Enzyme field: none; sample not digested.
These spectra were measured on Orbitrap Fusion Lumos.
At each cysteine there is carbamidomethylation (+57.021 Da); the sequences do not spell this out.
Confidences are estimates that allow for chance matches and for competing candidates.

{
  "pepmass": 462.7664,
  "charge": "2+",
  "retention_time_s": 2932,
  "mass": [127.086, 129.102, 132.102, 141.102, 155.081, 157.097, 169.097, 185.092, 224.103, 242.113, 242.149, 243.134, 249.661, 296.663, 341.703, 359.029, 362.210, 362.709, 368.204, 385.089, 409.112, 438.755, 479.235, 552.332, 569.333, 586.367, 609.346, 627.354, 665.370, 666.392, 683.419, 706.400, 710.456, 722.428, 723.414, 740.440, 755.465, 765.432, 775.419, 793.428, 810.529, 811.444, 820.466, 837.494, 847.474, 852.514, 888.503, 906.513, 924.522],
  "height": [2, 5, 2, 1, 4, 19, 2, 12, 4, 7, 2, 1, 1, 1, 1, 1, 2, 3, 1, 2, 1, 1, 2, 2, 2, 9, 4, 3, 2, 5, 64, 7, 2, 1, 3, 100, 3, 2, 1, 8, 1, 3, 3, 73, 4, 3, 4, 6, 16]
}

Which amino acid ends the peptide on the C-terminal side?
Leucine or isoleucine, symbol L/I.

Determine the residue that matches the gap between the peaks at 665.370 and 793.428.
With a residue mass of 128.059, glutamine (Q) matches the gap of 128.058.

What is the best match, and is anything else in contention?
- SPGPGRLQL (0.99)

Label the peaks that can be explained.
132.102 (y(1) +L), 586.367 (y(5)), 683.419 (y(6) +P), 740.440 (y(7) +G), 837.494 (y(8) +P), 185.092 (b(2) +SP), 242.113 (b(3) +G), 665.370 (b(7)), 793.428 (b(8) +Q), 242.149 (y(2)-H2O), 243.134 (y(2)-NH3), 666.392 (y(6)-NH3), 723.414 (y(7)-NH3), 362.210 (y(7)-NH3^2), 820.466 (y(8)-NH3), 224.103 (b(3)-H2O), 775.419 (b(8)-H2O), 157.097 (a(2)), 765.432 (a(8)), 924.522 (precursor), 127.086 (internal-PG-CO), 155.081 (internal-PG), 368.204 (internal-GPGR)